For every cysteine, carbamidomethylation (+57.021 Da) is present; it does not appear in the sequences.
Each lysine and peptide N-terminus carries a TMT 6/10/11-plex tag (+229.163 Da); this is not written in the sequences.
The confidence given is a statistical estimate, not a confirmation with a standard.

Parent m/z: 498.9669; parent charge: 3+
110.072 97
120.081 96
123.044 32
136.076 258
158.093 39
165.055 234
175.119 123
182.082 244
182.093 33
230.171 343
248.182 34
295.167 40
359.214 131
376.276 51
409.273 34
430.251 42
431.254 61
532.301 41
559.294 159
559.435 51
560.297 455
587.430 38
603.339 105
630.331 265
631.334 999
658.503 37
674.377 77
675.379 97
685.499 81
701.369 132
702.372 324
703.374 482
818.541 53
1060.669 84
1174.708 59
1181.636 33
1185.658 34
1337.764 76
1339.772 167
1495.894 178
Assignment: KVMLENFR
Assignment confidence: 90%
Theoretical neutral mass: 1493.8794 Da | Precursor mass error: -0.4 ppm | Matched intensity: 13% | Cleavages seen: 3 of 7 | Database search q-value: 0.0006 | Taxon: Homo sapiens
Fragment assignments: immonium F at 120.081 | y1-NH3 at 158.093 | y1 at 175.119 | cleaved tag at 230.171 | b3 2+ at 409.273 | a1 at 559.435 | b1 at 587.430 | a2 at 658.503

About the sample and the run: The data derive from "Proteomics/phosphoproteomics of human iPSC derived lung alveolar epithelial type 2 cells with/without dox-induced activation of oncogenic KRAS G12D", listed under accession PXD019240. The sample was taken from Homo sapiens. Sample conditions: strain: iPSC line with NKX2-1 GFP and SFTPC tdTomato reporters; material: iPSC-derived alveolar epithelial type 2 cells; genotype: doxycycline-inducible KRAS G12D in AAVS1; extract: whole proteome; tmt mix: doxycycline vs vehicle. Digestion enzyme: trypsin. The experiment used Q Exactive HF-X as its mass spectrometer. Fragment peaks have been charge-reduced to 1+ wherever their charge could be determined.